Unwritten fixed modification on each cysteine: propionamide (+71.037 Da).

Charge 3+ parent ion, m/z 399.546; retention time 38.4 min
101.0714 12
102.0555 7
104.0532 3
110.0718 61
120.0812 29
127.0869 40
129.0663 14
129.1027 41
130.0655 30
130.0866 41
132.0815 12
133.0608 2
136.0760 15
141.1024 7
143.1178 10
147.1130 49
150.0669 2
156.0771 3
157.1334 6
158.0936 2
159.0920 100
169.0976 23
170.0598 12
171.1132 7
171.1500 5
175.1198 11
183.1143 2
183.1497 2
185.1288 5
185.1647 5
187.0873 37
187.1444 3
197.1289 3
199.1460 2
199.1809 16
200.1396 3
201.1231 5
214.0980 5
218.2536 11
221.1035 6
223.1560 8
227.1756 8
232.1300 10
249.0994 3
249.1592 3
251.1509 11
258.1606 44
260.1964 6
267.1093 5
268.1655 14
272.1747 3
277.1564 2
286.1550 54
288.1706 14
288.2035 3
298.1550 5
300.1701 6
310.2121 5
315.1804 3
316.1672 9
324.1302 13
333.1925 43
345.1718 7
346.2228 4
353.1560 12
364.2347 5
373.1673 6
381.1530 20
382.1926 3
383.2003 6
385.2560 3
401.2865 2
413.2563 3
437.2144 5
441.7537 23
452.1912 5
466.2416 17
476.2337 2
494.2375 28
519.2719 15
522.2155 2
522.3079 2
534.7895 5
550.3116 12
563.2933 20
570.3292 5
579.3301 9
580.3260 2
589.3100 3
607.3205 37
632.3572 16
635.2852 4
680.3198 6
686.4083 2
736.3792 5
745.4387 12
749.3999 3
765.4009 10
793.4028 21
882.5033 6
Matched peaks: y1 at 147.1130, y2 at 333.1925, y3 at 519.2719, y4 at 632.3572, y5 at 745.4387, y6 at 882.5033, y6(2+) at 441.7537, y8(2+) at 534.7895, y9(2+) at 563.2933, b2 at 129.0663, b5 at 452.1912, y1-18 at 129.1027, y1-17 at 130.0866, y2-18 at 315.1804, y2-17 at 316.1672, a2 at 101.0714, a3 at 158.0936, int(GEH) at 324.1302, int(HLL) at 364.2347, int(GGEH) at 381.1530, int(LLW) at 413.2563, int(GEHL) at 437.2144, int(HLLW) at 550.3116, imm E at 102.0555, imm H at 110.0718, imm W at 159.0920
Plausible peptides:
1. AGGEHLLWWK 0.99
Elemental formula: C58H81N15O13
Theoretical neutral mass: 1195.6138 Da
Explained intensity: 43%
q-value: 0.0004
Stretches of unproven order: G3-E4

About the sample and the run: Digestion was done with trypsin. The spectra were recorded on Q Exactive.